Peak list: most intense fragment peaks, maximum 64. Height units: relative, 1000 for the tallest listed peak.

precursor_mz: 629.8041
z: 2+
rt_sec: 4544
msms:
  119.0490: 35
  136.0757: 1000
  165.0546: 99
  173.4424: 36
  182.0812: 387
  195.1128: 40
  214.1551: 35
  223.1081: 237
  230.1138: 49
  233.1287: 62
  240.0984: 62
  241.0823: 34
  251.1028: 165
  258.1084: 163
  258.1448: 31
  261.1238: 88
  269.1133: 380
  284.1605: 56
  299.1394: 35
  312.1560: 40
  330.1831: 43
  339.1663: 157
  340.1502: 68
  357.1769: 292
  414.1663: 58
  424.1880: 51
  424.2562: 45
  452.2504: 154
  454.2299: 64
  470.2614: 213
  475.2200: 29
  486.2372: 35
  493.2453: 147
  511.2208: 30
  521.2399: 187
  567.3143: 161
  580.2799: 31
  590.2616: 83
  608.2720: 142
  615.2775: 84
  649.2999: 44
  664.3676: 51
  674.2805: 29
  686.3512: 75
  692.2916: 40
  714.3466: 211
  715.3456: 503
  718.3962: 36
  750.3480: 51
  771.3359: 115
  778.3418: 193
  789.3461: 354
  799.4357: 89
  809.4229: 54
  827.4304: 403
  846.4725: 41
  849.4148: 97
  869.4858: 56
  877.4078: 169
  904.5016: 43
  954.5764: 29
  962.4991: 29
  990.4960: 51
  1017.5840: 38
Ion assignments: y1+ at 182.0812 | y2+ at 269.1133 | y5+ at 692.2916 | y6+ at 789.3461 | b2+ at 258.1084 | b3+ at 357.1769 | b4+ at 470.2614 | b5+ at 567.3143 | b6+ at 664.3676 | b7+ at 827.4304 | b8+ at 990.4960 | y2-H2O+ at 251.1028 | y3-H2O+ at 414.1663 | y5-H2O+ at 674.2805 | y6-H2O+ at 771.3359 | b2-H2O+ at 240.0984 | b2-NH3+ at 241.0823 | b3-H2O+ at 339.1663 | b3-NH3+ at 340.1502 | b4-H2O+ at 452.2504 | b7-H2O+ at 809.4229 | a2+ at 230.1138 | a7+ at 799.4357 | a8+ at 962.4991 | internal PP at 195.1128 | internal PY-CO at 233.1287 | internal PY at 261.1238 | internal PYY at 424.1880 | internal PYYS at 511.2208 | internal PPYY at 521.2399 | internal PPYYS at 608.2720 | imm(Y) at 136.0757
Top candidate: QEVIPPYYSY
Chance of being right: 99%
Formula: C61H83N11O18; Calculated mass: 1257.5918 Da; Share of listed intensity explained: 65%; Observed mass: 1257.594 Da; Order not shown by the fragments: Q1-E2

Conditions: Derived from Homo sapiens. Proteolytic digestion was not part of the sample preparation. Recorded on Orbitrap Fusion.